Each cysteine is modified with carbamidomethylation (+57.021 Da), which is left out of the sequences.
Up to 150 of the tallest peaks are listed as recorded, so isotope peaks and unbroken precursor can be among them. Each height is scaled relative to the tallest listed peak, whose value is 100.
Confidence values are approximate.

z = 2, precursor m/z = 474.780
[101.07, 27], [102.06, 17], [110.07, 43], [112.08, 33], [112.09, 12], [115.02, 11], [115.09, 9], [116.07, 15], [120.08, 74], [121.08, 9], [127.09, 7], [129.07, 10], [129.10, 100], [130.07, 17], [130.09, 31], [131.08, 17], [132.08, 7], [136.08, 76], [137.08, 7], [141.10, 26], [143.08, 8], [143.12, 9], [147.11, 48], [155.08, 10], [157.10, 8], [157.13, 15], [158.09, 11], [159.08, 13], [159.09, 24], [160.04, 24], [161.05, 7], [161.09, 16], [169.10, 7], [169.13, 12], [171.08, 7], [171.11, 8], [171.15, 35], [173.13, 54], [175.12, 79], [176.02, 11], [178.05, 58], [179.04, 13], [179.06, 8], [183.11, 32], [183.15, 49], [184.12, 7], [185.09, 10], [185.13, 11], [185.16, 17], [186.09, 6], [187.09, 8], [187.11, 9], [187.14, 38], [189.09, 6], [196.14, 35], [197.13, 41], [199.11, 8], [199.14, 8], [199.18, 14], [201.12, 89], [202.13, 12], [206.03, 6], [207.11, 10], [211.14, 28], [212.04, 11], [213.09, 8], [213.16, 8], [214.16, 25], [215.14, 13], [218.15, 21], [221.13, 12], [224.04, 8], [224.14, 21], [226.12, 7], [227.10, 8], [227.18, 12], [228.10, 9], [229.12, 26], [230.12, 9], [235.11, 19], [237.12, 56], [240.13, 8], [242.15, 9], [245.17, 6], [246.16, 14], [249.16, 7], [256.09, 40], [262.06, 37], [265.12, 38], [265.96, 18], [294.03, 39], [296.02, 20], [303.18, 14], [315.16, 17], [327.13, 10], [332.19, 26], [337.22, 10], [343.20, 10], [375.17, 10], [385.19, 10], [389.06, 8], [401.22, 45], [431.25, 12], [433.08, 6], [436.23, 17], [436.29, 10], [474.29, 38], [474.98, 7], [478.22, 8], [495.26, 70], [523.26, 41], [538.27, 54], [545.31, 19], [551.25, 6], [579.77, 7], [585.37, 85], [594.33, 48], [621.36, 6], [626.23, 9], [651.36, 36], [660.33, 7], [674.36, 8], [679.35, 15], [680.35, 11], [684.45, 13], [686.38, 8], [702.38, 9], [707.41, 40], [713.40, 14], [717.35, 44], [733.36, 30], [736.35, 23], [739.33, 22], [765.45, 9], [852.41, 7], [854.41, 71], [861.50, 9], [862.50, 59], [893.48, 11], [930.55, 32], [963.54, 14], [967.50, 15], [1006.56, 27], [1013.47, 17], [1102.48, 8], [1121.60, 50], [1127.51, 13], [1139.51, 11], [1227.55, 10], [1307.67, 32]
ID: QLLVYNAK [near certain, 99%]
Chemical formula: C44H73N11O12 | Explained intensity: 21% | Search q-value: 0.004 | Measured neutral mass: 947.545 Da | Order not fixed by the main ion series: Q1-L2
Interpreted peaks: 147.11: y1 | 218.15: y2 | 332.19: y3 | 495.26: y4 | 594.33: y5 | 707.41: y6 | 242.15: b2 | 129.10: y1-H2O | 130.09: y1-NH3 | 201.12: y2-NH3 | 315.16: y3-NH3 | 224.14: b2-H2O | 337.22: b3-H2O | 436.29: b4-H2O | 713.40: b6-H2O | 101.07: a1 | 214.16: a2 | 136.08: Y immonium | 137.08: Y immonium 13C | 202.13: y2-NH3 13C

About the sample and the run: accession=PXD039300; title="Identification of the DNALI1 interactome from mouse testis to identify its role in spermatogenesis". Species: Mus musculus. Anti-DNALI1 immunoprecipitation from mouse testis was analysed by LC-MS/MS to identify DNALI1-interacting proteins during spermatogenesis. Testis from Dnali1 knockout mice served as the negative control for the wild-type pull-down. Testis lysate immunoprecipitated with anti-DNALI1 antibody and protein A/G beads; eluates acetone-precipitated, trypsin-digested; nanoLC on C18 PepMap 25 cm column, 53 min gradient, Orbitrap Fusion, HCD data-dependent acquisition. Sample details: material: testis; genotype: wild type; treatment: anti-DNALI1 immunoprecipitation; extract: anti-DNALI1 immunoprecipitate; method: Orbitrap Fusion HCD DDA. The protease here was trypsin. Fragments with a clear isotope pattern were recalculated as singly charged ions.